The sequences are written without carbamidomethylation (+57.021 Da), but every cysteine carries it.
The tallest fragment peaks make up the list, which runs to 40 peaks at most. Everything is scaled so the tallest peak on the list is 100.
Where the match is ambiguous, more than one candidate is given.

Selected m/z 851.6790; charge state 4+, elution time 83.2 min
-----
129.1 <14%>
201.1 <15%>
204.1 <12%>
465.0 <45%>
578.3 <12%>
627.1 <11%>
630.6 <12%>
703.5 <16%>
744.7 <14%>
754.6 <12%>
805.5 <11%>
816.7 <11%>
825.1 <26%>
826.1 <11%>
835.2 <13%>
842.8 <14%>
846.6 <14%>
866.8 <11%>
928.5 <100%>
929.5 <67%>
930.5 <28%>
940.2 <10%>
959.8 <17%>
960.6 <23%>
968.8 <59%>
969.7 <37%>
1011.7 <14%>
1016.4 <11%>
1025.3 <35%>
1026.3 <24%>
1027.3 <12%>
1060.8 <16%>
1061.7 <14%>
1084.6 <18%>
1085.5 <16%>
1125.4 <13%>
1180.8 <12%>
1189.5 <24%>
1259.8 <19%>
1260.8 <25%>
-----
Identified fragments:
mz,ion
703.5,y5
928.5,y7 +PQ
465.0,y7 2+
1084.6,y9 +GV
825.1,b15 2+
940.2,b17 2+ +TE
627.1,b17 3+
968.8,b18 2+ +G
1025.3,b19 2+ +L
1060.8,b20 2+ +A
1125.4,b21 2+ +E
1189.5,b23 2+ +AG
1260.8,b12-H2O
866.8,b16-H2O 2+
959.8,b18-H2O 2+
578.3,y10 2+ or b16-H2O 3+
929.5,y7 isotope
Peptide: QLDKNGDGLLSHQELTEGLAEAGVPQWDINR, 0.90
PTMs: none
Elemental formula: C146H231N43O51
Precursor mass error: +1.9 ppm
Share of listed intensity explained: 58%
Bond coverage: 10 of 30
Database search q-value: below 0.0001
Residues the ladder does not order: Q1-L15, T16-E17, P25-Q26, W27-R31

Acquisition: The sample comes from Toxoplasma gondii. Digestion enzyme: trypsin. Tandem mass spectra were obtained on Orbitrap Eclipse. MS2 resolution: low (0.5 m/z tolerance).